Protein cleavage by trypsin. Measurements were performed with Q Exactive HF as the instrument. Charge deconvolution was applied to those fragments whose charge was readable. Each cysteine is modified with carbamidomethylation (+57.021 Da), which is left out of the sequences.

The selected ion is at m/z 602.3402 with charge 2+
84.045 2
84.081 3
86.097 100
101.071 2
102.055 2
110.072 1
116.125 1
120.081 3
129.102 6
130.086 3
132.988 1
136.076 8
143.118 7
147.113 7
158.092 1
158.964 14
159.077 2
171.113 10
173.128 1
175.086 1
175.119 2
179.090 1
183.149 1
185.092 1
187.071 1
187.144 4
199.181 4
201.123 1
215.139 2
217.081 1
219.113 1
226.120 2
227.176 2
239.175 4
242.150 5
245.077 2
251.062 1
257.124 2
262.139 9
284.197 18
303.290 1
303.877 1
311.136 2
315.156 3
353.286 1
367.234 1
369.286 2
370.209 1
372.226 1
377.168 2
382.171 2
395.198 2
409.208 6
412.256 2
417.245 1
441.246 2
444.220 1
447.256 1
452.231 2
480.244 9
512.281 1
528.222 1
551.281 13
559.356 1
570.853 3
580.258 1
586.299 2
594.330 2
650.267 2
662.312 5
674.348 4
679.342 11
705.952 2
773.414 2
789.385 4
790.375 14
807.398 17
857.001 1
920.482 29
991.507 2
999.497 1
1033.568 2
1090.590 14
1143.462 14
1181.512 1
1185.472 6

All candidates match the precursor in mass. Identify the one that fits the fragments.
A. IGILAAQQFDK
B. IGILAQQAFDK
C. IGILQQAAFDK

Result: C, IGILQQAAFDK. For the b and y ions, the match counts are 9 for A, 10 for B and 12 for C.

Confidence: 0.99
Peak annotations:
84.05,immonium Q-NH3
84.08,immonium K-NH3
86.10,immonium L/I
101.07,immonium Q
120.08,immonium F
129.10,y(1)-H2O
130.09,y(1)-NH3
143.12,a(2)
147.11,y(1)
171.11,b(2)
199.18,int IL-CO
219.11,int AF
227.18,int IL
242.15,int LQ
257.12,int QQ
262.14,y(2)
284.20,b(3)
370.21,int LQQ
395.20,y(7)-H2O²⁺
409.21,y(3)
412.26,int GILQ
441.25,int LQQA
452.23,y(8)-NH3²⁺
480.24,y(4)
551.28,y(5)
662.31,y(6)-NH3
679.34,y(6)
789.39,y(7)-H2O
790.38,y(7)-NH3
807.40,y(7)
920.48,y(8)
1033.57,y(9)
1090.59,y(10)